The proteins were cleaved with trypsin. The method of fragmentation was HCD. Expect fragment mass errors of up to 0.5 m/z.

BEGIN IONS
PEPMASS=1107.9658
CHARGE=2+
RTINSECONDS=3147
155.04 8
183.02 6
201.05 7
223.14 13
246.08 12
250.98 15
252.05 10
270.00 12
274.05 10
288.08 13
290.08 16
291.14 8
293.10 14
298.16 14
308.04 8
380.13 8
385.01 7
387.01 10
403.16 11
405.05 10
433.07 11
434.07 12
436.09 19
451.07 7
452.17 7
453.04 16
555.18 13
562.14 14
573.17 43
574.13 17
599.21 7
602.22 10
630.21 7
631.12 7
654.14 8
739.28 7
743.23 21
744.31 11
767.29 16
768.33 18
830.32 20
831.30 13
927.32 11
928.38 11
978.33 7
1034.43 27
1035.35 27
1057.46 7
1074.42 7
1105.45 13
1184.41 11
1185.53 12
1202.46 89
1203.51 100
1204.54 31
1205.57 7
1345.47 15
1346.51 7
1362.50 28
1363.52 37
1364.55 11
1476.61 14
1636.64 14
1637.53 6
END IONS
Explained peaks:
436.09 y3 +C[Carbamidomethyl]EK
573.17 y4 +H
743.23 y6 +GL
830.32 y7 +S
1034.43 y9 +GF
1105.45 y10 +A
1202.46 y11 +P
602.22 y11(2+)
1362.50 y12 +C[Carbamidomethyl]
201.05 b2 +EA
288.08 b3 +S
451.07 b4 +Y
555.18 y4-H2O
1184.41 y11-H2O
1185.53 y11-NH3
1345.47 y12-NH3
183.02 b2-H2O
270.00 b3-H2O
433.07 b4-H2O
434.07 b4-NH3
562.14 b5-H2O
574.13 y4 M+1
744.31 y6 M+1
831.30 y7 M+1
1346.51 y12-NH3 M+1
Top hit: EASYEC[Carbamidomethyl]LC[Carbamidomethyl]PAGFSGLHC[Carbamidomethyl]EK (0.99)
Modified residues: carbamidomethylation on C6, carbamidomethylation on C8 and carbamidomethylation on C17 | Molecular formula: C93H139N25O32S3 | Precursor mass error: -0.4 ppm | Precursor neutral mass: 2213.917 Da | Order not shown by the fragments: E1-A2, E5-L7, G11-F12, G14-L15, C17-K19